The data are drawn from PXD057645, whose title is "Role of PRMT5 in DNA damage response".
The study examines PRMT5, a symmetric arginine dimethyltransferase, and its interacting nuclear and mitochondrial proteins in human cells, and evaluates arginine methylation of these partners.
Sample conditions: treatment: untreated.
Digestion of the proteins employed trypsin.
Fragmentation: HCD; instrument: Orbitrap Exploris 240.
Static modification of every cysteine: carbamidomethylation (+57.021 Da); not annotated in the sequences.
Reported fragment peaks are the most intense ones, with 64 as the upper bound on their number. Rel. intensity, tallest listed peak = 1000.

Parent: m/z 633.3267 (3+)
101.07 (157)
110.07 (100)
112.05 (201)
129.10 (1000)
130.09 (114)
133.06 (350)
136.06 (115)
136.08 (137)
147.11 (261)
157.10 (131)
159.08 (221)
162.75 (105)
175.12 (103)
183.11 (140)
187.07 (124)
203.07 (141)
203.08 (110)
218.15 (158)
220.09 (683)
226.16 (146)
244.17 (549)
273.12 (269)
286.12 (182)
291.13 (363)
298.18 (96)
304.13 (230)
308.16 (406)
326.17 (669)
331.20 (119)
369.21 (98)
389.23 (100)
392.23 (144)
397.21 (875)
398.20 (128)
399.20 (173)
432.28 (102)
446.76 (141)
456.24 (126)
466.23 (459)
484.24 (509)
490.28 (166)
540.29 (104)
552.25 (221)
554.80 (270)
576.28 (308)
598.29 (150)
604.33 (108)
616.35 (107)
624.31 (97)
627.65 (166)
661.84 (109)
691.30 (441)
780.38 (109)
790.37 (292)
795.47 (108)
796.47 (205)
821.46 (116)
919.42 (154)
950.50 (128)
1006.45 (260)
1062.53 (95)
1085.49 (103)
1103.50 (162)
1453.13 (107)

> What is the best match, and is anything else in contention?
#1 [Gln->pyro-Glu]-QVKKKAEPSEVDMNSPK, probability 0.99

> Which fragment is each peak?
129.10: y_1-H2O
244.17: y_2
691.30: y_6
576.28: y_5
790.37: y_7
554.80: b_10++
147.11: y_1
1006.45: y_9
552.25: y_10++
490.28: b_9++
627.65: precursor-NH3+++
1103.50: y_10
101.07: imm. Q
919.42: y_8
226.16: y_2-H2O
446.76: b_8++
183.11: a_2
157.10: y_3-H2O++
331.20: y_3
130.09: y_1-NH3
780.38: y_14++
661.84: b_12++
604.33: b_11++
795.47: b_7
1085.49: y_10-H2O
389.23: b_7-H2O++

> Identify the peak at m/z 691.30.
The peak at m/z 691.30 belongs to y_6, i.e. the last 6 residues (DMNSPK), charge 1+.

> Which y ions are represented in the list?
y1, y2, y3, y5, y6, y7, y8, y9, y10 and y14.

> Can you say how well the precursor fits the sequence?
With a calculated m/z of 633.3278, the error comes to -1.7 ppm.